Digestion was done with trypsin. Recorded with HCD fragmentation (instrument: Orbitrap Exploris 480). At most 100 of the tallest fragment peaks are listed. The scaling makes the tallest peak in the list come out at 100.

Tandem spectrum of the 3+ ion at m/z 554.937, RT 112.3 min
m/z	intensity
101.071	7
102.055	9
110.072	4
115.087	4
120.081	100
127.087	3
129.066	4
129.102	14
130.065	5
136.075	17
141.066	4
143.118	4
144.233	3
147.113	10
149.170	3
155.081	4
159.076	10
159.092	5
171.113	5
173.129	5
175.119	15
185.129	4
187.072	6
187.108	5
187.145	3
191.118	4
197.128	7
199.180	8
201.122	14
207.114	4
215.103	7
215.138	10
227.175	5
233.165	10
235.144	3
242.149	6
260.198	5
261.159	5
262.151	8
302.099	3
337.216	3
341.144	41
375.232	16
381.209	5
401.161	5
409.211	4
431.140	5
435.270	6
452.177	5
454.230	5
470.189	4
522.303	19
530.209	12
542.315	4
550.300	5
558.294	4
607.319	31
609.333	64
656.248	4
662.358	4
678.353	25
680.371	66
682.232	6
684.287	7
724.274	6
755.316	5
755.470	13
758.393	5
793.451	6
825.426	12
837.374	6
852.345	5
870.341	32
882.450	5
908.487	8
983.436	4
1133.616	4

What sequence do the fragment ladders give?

The 3+ precursor at m/z 554.937 corresponds to a neutral mass of 1661.789 Da.

y series (read from the C-terminus; start 19.018, water plus a proton):
y1 175.119: +156.101 = R
y2 262.151: +87.032 = S
y3 375.232: +113.081 = L/I
y4 522.303: +147.071 = F
y5 609.333: +87.030 = S
y6 680.371: +71.038 = A
y7 793.451: +113.080 = L/I
y8 908.487: +115.036 = D
y(n) 1133.616: +225.129 = a gap that could be K + P, or P + Q
Last y ion to MH+: 529.18 = an open gap

b ladder, read from the N-terminal end, beginning with a proton (1.007):
b2 215.103: +214.096 = a gap that could be D + V
b4 401.161: +186.058 = a gap that could be A + D, or E + G
b5 530.209: +129.048 = E
b7 684.287: +154.078 = a gap that could be G + P
b8 755.316: +71.029 = A
b9 870.341: +115.025 = D
b10 983.436: +113.095 = L/I

These singly charged ions give only part of the sequence: [214.096 Da][186.058 Da]E[154.078 Da]ADLASFLSR. Read L as L or I.

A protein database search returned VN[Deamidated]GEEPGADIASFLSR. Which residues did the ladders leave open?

VN[Deamidated] accounts for the 214.096 gap (calc. 214.095).
GE accounts for the 186.058 gap (calc. 186.064).
PG accounts for the 154.078 gap (calc. 154.074).
Peptide mass: 1661.790 Da (calculated).

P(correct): 0.98
Matched peaks: y1 = 175.12; y2 = 262.15; y3 = 375.23; y4 = 522.30; y5 = 609.33; y6 = 680.37; y7 = 793.45; y8 = 908.49; y11 = 1133.62; b2 = 215.10; b4 = 401.16; b5 = 530.21; b7 = 684.29; b8 = 755.32; b9 = 870.34; b10 = 983.44; y6-H2O = 662.36; y11-H2O^2 = 558.29; b9-H2O = 852.35; a2 = 187.11; GA-CO internal = 101.07; PG-CO internal = 127.09; GA internal = 129.07; AS-H2O internal = 141.07; PG internal = 155.08; AS internal = 159.08; LS-CO internal = 173.13; IA internal = 185.13; GE internal = 187.07; LS internal = 201.12; FL-CO internal = 233.17; FL internal = 261.16; N[Deamidated]GE internal = 302.10; PGAD internal = 341.14; N[Deamidated]GEE internal = 431.14; PGADI internal = 454.23; immonium E = 102.06; immonium F = 120.08